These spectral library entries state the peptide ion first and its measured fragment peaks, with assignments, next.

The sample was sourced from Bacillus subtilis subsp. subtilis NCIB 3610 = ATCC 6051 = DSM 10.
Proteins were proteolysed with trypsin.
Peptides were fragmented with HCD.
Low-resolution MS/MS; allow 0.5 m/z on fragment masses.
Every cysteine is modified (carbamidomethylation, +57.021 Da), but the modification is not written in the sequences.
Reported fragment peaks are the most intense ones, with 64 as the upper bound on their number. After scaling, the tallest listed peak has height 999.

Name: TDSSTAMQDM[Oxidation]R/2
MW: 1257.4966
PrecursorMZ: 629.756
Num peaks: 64
217.1 831 b2
228.1 146
242.0 148
243.1 117
244.1 198
256.1 116
258.2 426
260.2 423
261.1 127
274.1 322
283.1 299
286.1 175 b3-H2O
299.1 171
303.2 125
304.0 117
322.1 326 y2
325.0 119
342.1 441
352.1 968
353.0 187
355.0 134
357.2 142
370.1 989
371.2 351
373.2 232 b4-H2O
385.0 109
420.2 149
427.0 110
437.3 549 y3
438.2 336
439.1 125
444.0 112
455.2 268
456.1 230
465.1 482
466.1 227
474.1 130 b5-H2O
483.1 149
484.0 142
498.2 263
499.2 169
500.2 142
501.1 264
545.1 120 b6-H2O
565.0 510 y4
566.3 107
572.1 123
586.2 116
593.2 233
594.2 156
595.1 176
611.2 492
612.2 999
613.3 448
632.0 326
696.2 522 y5
703.3 466
767.2 515 y6
804.3 222 b8-H2O
868.3 220 y7
891.3 216
955.4 132 y8
978.2 221
1042.3 205 y9
Confidence in the match: very strong

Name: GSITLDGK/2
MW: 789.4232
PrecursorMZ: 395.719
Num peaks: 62
201.1 29
204.2 451 y2
205.1 34
212.2 61
213.2 15
215.1 123
216.1 15
222.1 16
223.2 16
226.1 19
229.1 15
230.1 19
240.2 124 b3-H2O
241.1 13
251.4 22
256.2 14
258.1 28 b3
265.1 15
267.2 16
283.1 52
284.1 19
301.2 68 y3-H2O
302.1 35
310.2 24
312.1 14
313.1 11
314.8 41
319.2 420 y3
320.3 27
323.9 35
330.1 53
331.1 11
341.2 39 b4-H2O
343.2 11
347.2 11
350.1 40
351.2 23
353.2 16
358.2 40
359.1 46 b4
369.1 19
377.9 23
387.0 71
389.2 11
414.3 38 y4-H2O
426.2 13
432.2 302 y4
433.2 33 y4 M+1
443.1 19
489.2 23
515.2 71 y5-H2O
516.2 13
532.4 12
533.2 999 y5
534.3 145 y5 M+1
543.1 31
569.2 11
590.2 29
628.2 41 y6-H2O
629.3 13
646.3 228 y6
647.4 36 y6 M+1
Confidence in the match: very strong

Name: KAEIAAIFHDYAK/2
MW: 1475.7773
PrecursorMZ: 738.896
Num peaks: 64
201.0 384
215.1 245
218.0 312 y2
234.2 431
243.1 217
253.1 324
256.2 214
272.2 219
284.2 223
285.1 319
301.2 265 a3
311.2 534
312.2 248
313.1 183
314.1 241
329.2 602 b3
341.2 214
345.1 221
369.1 193
381.2 558 y3
385.2 320
397.0 199
398.1 199
400.2 612
414.4 574
416.3 196
442.2 313 b4
456.2 200
478.1 218 y4-H2O
485.2 204 a5
487.2 234
496.2 678 y4
513.1 408 b5
540.1 335
541.1 213
548.9 999 b10 2+
563.2 180
569.2 206
584.2 390 b6
611.1 216
616.4 309
630.2 228 b11 2+ or y11-H2O 2+
633.2 554 y5
634.2 374
655.2 297
697.2 336
721.5 234
730.4 288
747.3 248
768.3 176
780.3 645 y6
781.4 288 y6 M+1
818.4 232
844.3 202 b8
893.4 471 y7
894.6 202 y7 M+1
964.3 496 y8
965.4 309 y8 M+1
1035.4 916 y9
1036.5 602 y9 M+1
1050.4 191
1131.5 202 y10-NH3
1148.6 421 y10
1149.8 237
Confidence in the match: very strong